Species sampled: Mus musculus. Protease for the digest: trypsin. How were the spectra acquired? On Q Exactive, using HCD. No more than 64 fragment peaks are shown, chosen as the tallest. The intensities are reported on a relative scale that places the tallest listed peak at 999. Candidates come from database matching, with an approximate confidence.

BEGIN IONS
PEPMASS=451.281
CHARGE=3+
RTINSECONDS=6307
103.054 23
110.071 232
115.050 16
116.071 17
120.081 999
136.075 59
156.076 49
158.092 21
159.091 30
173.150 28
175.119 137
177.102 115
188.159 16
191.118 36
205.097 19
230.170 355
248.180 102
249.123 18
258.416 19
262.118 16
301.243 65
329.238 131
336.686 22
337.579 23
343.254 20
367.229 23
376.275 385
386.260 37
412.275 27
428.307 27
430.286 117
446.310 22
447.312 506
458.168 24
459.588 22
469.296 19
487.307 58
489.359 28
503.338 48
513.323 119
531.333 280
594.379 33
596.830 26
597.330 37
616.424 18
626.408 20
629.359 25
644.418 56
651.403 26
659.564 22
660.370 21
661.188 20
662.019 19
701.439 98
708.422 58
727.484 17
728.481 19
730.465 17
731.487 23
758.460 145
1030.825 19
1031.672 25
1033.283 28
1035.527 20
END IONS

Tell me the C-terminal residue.
That is lysine (K).

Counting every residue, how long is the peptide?
Peptide length = 9 residues.

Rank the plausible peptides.
[TMT6plex]-VTTLGGFAK[TMT6plex] [firm, 99%]

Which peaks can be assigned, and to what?
m/z 115.050: internal GG
m/z 120.081: immonium F
m/z 177.102: internal GF-CO
m/z 205.097: internal GF
m/z 230.170: intact tag
m/z 262.118: internal GGF
m/z 301.243: a1
m/z 329.238: b1
m/z 376.275: y1
m/z 412.275: b2-H2O
m/z 430.286: b2
m/z 447.312: y2
m/z 503.338: a3
m/z 513.323: b3-H2O
m/z 531.333: b3
m/z 594.379: y3
m/z 616.424: a4
m/z 626.408: b4-H2O
m/z 644.418: b4
m/z 651.403: y4
m/z 701.439: b5
m/z 708.422: y5
m/z 730.465: a6
m/z 758.460: b6

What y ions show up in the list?
y1, y2, y3, y4 and y5.

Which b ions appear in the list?
b1, b2, b3, b4, b5 and b6.

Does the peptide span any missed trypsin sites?
Missed sites: 0.